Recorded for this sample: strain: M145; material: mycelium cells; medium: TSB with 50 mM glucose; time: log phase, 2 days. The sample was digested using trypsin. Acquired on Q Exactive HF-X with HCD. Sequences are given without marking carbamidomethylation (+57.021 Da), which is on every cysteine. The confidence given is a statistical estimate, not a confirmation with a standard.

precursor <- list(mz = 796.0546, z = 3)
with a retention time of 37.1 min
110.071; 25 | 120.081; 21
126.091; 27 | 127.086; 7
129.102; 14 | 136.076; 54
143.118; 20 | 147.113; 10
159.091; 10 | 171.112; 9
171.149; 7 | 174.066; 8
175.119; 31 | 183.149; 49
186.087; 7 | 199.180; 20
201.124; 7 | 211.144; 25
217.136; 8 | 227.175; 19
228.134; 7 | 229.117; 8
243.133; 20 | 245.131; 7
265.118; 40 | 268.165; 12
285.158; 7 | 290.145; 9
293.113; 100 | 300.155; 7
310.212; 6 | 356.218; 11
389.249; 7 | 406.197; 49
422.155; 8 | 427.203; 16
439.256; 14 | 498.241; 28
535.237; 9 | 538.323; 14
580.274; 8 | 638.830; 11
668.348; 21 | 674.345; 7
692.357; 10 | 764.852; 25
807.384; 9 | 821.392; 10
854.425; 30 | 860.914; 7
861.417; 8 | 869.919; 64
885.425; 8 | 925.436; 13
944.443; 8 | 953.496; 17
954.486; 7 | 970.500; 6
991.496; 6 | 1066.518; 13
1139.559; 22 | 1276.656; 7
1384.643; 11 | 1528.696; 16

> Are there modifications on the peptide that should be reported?
Yes, this peptide has acetylation on K17.

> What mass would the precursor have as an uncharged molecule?
2385.142 Da; that is (m/z − 1.00728) times 3.

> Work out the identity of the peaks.
- y1 +R, 175.119
- y2 +D, 290.145
- y3 +H, 427.203
- y4 +A, 498.241
- y5 +K(ac), 668.348
- y6 +W, 854.425
- y7 +V, 953.496
- y9 +GE, 1139.559
- y12 +GGM, 1384.643
- y14 +GS, 1528.696
- y14^2+, 764.852
- y15^2+ +I, 821.392
- y16^2+ +P, 869.919
- b2 +YE, 293.113
- b3 +L, 406.197
- y16-H2O^2+, 860.914
- y17-H2O^2+, 925.436
- a2, 265.118
- int. IG, 171.112
- int. PI-CO, 183.149
- int. LL-CO, 199.180
- int. EV-CO, 201.124
- int. PI, 211.144
- int. LL, 227.175
- int. EV, 229.117
- int. EL, 243.133
- int. PIG, 268.165
- int. ELL, 356.218
- immonium H, 110.071
- immonium K(ac)-NH3, 126.091
- immonium Y, 136.076
- immonium K(ac), 143.118
- immonium W, 159.091
- y16-H2O^2+ isotope, 861.417

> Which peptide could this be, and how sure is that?
1. YELLEPIGSGGMGEVWK(ac)AHDR (prob. 99%)

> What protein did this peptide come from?
non-specific serine/threonine protein kinase (SCO4911, Q9EWU9), residues 33 to 53.

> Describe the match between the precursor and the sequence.
Error in ppm: -0.2 (calculated m/z 796.0547).

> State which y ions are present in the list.
y1, y2, y3, y4, y5, y6, y7, y9, y12, y14, y15 and y16.